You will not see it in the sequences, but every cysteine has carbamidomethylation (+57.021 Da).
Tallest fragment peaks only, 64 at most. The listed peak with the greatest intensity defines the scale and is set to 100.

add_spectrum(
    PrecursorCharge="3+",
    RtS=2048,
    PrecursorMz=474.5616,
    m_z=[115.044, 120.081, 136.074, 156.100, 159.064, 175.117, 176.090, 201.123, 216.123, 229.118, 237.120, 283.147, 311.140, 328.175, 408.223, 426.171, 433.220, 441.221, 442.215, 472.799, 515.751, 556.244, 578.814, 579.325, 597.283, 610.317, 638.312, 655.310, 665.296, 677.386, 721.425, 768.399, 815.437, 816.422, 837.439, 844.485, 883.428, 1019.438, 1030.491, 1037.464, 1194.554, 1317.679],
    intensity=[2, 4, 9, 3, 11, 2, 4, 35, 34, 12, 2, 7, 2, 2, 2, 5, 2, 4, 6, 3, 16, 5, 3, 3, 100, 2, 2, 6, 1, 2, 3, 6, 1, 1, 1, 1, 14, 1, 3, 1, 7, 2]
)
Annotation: y1 +R (175.117); y3 +HE (441.221); y4 +D (556.244); y5 +V (655.310); y6 +L (768.399); y7 +D (883.428); y7²⁺ (442.215); y8 +F (1030.491); y8²⁺ (515.751); y9²⁺ +Y (597.283); b2 +DI (229.118); a2 (201.123); YF internal (311.140); imm. F (120.081); imm. Y (136.074)
Leading candidate: DIYFDLVDHER
ID confidence: secure, 99%
Alternative assignments: none close
Modified residues: none
Share of listed intensity explained: 67%
Bond coverage: 8 of 10
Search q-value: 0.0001
Precursor neutral mass: 1420.663 Da

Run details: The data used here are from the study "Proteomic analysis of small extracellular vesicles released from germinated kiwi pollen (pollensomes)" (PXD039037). Sampled organism(s): Actinidia chinensis. Conditions of this sample: material: extracellular vesicles from pollen; treatment: germinated pollen; medium: germination medium (10% sucrose, boric acid, calcium nitrate). Enzyme: trypsin. Instrument | TripleTOF 6600.